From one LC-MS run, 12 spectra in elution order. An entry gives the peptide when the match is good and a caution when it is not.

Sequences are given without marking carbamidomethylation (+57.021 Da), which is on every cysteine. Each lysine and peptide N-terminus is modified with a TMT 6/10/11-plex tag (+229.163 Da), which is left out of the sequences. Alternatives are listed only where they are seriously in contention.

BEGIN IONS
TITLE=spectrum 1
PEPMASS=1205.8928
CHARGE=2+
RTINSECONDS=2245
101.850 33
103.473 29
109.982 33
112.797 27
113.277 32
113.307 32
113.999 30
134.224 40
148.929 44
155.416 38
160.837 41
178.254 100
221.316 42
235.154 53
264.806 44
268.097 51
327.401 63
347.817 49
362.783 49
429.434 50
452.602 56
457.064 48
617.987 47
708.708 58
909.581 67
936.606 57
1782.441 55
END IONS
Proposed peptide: unassigned

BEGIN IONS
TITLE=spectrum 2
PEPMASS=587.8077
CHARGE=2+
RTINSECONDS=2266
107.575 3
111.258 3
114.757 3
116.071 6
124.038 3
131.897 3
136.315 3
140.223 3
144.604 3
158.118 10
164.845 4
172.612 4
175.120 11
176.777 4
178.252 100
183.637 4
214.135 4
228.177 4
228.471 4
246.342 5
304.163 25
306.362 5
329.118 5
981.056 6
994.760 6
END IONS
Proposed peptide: not identified

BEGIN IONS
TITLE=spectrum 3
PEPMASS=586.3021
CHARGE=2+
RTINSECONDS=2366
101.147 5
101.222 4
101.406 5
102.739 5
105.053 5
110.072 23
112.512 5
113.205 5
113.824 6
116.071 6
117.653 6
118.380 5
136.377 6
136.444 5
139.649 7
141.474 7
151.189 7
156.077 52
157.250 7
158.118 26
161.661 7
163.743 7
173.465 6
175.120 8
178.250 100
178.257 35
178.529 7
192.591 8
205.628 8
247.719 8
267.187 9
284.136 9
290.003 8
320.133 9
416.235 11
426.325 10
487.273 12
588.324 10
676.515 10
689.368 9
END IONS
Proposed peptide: not identified

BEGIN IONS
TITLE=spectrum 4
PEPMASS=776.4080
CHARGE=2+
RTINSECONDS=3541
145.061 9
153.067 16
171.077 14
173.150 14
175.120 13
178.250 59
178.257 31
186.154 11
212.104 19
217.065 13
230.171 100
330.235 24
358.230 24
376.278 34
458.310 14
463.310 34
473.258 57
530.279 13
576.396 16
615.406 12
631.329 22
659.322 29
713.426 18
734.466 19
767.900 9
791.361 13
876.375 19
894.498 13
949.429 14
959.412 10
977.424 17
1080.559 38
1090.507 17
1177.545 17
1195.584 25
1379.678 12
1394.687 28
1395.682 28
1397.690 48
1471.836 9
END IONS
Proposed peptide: no reliable match

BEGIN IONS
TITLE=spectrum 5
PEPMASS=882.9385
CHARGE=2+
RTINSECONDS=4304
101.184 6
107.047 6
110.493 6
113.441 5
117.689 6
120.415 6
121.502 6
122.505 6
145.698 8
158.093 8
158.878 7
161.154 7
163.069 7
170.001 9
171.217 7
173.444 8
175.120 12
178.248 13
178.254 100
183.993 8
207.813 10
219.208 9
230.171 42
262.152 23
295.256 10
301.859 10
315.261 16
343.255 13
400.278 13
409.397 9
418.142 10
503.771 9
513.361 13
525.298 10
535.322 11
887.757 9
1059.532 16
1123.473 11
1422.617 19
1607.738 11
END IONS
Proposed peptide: IGIECQEVSEESR (95%)
Mods: only the fixed ones | Mass error: +3.5 ppm | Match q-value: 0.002 | Source protein: ATP phosphoribosyltransferase (hisG, B8FP18) | Residues the ladder does not order: C5-E7, V8-E11
What each peak is:
| m/z | ion |
|---|---|
| 158.093 | y1-NH3 |
| 175.120 | y1 |
| 230.171 | cleaved tag |
| 262.152 | y2 |
| 315.261 | a1 |
| 343.255 | b1 |
| 400.278 | b2 |
| 418.142 | int. ECQ |
| 513.361 | b3 |
| 1059.532 | b7 |
| 1123.473 | y9 |
| 1422.617 | y12 |

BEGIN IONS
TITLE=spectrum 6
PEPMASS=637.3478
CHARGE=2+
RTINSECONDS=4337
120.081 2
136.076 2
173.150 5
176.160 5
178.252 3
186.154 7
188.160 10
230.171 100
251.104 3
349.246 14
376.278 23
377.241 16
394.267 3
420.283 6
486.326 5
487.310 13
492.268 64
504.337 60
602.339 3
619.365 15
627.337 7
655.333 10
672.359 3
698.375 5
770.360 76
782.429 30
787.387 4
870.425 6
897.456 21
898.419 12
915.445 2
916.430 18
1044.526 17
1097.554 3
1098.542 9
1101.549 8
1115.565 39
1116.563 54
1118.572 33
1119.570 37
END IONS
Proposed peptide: unidentified

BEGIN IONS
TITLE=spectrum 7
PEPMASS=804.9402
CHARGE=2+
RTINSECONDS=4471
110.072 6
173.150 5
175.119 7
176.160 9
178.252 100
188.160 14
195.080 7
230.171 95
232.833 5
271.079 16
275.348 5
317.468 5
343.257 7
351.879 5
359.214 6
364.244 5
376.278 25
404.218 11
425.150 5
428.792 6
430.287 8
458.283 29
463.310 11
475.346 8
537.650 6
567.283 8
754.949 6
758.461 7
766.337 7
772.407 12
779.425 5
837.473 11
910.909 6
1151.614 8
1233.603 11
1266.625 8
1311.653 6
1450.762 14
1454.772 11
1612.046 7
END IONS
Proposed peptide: LDAQDSTCLK (65%)
What each peak is:
| m/z | ion |
|---|---|
| 230.171 | cleaved tag |
| 343.257 | b1 |
| 376.278 | y1 |
| 430.287 | a2 |
| 458.283 | b2 |
| 772.407 | b5 |
| 837.473 | y5 |
| 1233.603 | b9 |
| 1266.625 | y9 |

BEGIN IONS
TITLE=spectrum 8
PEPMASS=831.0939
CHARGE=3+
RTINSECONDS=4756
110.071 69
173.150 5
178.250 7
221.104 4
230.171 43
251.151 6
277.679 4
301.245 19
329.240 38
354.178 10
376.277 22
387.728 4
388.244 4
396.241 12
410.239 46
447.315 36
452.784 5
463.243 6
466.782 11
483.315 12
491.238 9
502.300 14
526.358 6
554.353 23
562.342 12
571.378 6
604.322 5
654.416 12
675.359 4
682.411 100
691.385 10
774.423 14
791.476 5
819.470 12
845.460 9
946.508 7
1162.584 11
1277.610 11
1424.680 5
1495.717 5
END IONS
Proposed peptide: no reliable match

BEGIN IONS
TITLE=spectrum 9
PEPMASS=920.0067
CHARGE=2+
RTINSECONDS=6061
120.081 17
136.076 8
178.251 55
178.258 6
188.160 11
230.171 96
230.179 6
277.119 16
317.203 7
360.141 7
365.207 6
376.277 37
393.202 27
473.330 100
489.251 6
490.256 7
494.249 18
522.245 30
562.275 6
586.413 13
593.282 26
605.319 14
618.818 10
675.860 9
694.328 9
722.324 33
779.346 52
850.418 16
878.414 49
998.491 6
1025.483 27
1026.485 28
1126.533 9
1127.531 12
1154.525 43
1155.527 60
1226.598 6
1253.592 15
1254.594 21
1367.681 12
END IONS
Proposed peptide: unassigned

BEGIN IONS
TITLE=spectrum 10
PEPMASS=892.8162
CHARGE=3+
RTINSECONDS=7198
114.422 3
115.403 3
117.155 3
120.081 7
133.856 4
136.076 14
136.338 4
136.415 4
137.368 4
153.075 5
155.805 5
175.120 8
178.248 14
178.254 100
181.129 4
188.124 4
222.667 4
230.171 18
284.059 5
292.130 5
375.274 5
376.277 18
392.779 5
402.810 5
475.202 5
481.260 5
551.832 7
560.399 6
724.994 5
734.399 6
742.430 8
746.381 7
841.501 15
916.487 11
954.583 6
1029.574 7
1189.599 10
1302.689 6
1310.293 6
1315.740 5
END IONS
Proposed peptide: AVVNEVIYQELCLGIINQESR (90%)
Mods: only the fixed ones | Mass error: +4.2 ppm | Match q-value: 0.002 | Source protein: Aspartate racemase (Dhaf_1262, B8G1A4) | Residues the ladder does not order: A1-E5, Y8-E10, G14-I15, I16-S20
What each peak is:
| m/z | ion |
|---|---|
| 136.076 | imm Y |
| 175.120 | y1 |
| 230.171 | cleaved tag |
| 742.430 | b5 |
| 746.381 | y6 |
| 841.501 | b6 |
| 916.487 | y8 |
| 954.583 | b7 |
| 1029.574 | y9 |
| 1189.599 | y10 |
| 1302.689 | y11 |

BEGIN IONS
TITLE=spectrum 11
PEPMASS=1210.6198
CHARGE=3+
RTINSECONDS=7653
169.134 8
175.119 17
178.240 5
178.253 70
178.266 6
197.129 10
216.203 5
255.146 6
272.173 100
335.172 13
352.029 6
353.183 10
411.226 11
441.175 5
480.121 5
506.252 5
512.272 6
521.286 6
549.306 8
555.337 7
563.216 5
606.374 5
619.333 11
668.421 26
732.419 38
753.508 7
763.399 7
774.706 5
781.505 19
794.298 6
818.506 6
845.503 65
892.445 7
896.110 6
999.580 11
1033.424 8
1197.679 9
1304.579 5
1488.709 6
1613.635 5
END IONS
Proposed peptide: EM[+15.9949]LLIPGPTPVVDEIYEALAQETYSHTDPR (90%)
Mods: oxidation on M2 | Mass error: +5.6 ppm | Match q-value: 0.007 | Source protein: Alanine--glyoxylate transaminase (Dhaf_4850, B8G0A9) | Residues the ladder does not order: E1-M2, P6-G7, P8-T9, P10-E17, A18-L19, A20-D28
What each peak is:
| m/z | ion |
|---|---|
| 169.134 | int. PV-CO |
| 175.119 | y1 |
| 197.129 | int. PV |
| 255.146 | y2-NH3 |
| 272.173 | y2 |
| 353.183 | int. PGPT |
| 411.226 | int. PVVD |
| 441.175 | int. SHTD |
| 506.252 | b2 |
| 549.306 | int. PGPTPV |
| 555.337 | b3-CH4SO |
| 619.333 | b3 |
| 668.421 | b4-CH4SO |
| 732.419 | b4 |
| 781.505 | b5-CH4SO |
| 845.503 | b5 |
| 999.580 | b7 |
| 1197.679 | b9 |
| 1304.579 | y11 |
| 1488.709 | y13 |

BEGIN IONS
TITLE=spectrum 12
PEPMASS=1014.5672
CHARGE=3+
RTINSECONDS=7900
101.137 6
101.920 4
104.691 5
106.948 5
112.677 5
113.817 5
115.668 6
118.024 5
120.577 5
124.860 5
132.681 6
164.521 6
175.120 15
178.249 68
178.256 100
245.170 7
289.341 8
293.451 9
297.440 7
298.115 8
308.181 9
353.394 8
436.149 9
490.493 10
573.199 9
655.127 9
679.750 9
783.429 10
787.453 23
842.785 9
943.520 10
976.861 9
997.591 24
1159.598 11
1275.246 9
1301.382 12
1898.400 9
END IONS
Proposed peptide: unknown

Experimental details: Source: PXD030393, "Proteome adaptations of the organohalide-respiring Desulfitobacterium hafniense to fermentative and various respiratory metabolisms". The biological material was derived from Desulfitobacterium hafniense DCB-2. Sample details: strain: DCB-2; material: cells; extract: OFF-Gel peptide fraction; fraction: 01. Digested with trypsin. Mass spectrometer Orbitrap Fusion Lumos, fragmentation HCD.